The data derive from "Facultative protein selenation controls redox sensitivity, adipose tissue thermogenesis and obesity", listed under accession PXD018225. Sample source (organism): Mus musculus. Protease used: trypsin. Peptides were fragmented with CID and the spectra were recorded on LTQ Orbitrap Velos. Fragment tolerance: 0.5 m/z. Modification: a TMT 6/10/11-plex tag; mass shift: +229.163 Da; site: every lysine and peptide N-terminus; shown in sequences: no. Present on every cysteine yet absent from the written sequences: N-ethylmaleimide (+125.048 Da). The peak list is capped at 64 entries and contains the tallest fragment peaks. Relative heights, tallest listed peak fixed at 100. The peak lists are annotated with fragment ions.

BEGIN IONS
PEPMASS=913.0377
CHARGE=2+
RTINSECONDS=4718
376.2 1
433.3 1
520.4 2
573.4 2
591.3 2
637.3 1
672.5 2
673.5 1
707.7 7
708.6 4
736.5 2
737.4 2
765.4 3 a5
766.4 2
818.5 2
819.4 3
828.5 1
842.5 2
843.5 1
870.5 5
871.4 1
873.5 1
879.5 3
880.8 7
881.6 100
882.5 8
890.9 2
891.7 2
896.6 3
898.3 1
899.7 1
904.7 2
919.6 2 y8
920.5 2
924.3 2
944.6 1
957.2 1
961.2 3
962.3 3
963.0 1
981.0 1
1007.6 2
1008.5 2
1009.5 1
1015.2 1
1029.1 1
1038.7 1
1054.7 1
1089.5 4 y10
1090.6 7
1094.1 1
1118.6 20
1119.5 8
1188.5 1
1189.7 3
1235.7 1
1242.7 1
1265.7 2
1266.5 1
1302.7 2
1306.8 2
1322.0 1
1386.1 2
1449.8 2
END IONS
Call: M(+15.99)FLVGLTGGIASGK - 90%
Mods: oxidation on M1; Theoretical neutral mass: 1824.0585 Da; Precursor mass error: +1.3 ppm; Taxon: Mus musculus; Measured neutral mass: 1824.061 Da; Residues whose order the peaks leave open: M1-V4, G5-L6, T7-K14